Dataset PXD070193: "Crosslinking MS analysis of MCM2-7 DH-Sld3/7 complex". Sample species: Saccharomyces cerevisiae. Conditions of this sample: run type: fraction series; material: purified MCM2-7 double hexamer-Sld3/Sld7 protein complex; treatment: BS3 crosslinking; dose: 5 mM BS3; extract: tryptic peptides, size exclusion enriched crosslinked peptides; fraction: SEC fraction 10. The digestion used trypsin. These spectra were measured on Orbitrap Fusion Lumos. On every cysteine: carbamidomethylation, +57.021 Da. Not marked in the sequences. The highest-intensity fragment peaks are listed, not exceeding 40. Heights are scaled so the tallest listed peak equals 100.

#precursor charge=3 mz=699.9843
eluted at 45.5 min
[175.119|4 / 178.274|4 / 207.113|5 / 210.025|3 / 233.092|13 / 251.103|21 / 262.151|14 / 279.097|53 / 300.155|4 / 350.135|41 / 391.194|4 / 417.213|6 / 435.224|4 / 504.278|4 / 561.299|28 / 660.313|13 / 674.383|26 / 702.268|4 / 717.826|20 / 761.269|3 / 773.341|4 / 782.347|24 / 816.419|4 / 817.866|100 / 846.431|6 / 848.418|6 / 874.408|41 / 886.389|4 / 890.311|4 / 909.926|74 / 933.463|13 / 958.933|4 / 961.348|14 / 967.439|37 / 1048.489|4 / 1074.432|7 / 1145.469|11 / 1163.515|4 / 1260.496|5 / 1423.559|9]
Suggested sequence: unassigned
Observed mass: 2096.931 Da